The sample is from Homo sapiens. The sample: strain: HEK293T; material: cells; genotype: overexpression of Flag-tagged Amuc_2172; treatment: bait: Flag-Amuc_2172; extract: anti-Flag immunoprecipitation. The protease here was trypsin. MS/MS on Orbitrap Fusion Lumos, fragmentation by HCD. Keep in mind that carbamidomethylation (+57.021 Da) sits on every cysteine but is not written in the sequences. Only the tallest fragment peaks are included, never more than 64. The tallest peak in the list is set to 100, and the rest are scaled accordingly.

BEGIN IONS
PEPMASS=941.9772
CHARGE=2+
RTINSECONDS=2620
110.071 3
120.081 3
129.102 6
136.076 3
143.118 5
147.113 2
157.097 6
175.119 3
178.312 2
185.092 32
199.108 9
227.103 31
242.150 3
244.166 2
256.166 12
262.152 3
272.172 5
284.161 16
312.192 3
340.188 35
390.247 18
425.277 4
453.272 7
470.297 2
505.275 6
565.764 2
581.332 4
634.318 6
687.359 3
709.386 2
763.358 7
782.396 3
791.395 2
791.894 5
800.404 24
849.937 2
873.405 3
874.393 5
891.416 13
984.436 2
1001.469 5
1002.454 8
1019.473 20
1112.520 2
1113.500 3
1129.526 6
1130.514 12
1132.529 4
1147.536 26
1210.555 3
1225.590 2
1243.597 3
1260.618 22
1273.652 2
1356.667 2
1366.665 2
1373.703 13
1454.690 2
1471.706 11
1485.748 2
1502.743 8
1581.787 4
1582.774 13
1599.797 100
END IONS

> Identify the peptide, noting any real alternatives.
(+42.01)-AAVPELLQQQEEDRSK - 99%

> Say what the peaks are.
m/z 1599.797: y13
m/z 340.188: internal-PEL
m/z 185.092: b2
m/z 227.103: internal-PE
m/z 1147.536: y9
m/z 800.404: y13 2+
m/z 1260.618: y10
m/z 1019.473: y8
m/z 390.247: y3
m/z 284.161: b3
m/z 1582.774: y13-NH3
m/z 1373.703: y11
m/z 891.416: y7
m/z 256.166: a3
m/z 1130.514: y9-NH3
m/z 199.108: internal-PE-CO
m/z 1502.743: y12
m/z 1002.454: y8-NH3
m/z 453.272: internal-PELL
m/z 763.358: y6
m/z 505.275: y4
m/z 157.097: a2
m/z 634.318: y5
m/z 129.102: y1-H2O
m/z 1129.526: y9-H2O
m/z 791.894: y13-NH3 2+
m/z 874.393: y7-NH3
m/z 1001.469: y8-H2O
m/z 1581.787: y13-H2O
m/z 581.332: internal-PELLQ
m/z 873.405: y7-H2O
m/z 687.359: y11 2+
m/z 1243.597: y10-NH3
m/z 242.150: internal-LQ
m/z 709.386: internal-PELLQQ
m/z 1356.667: y11-NH3
m/z 849.937: y14 2+
m/z 147.113: y1
m/z 791.395: y13-H2O 2+

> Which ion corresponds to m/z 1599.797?
You are looking at y13 at m/z 1599.797, which corresponds to the last 13 residues (PELLQQQEEDRSK), charge 1+.

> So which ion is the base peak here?
m/z 1599.797 is due to y13, that is, the last 13 residues (PELLQQQEEDRSK), charge 1+.

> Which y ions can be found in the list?
y1, y3, y4, y5, y6, y7, y8, y9, y10, y11, y12, y13 and y14.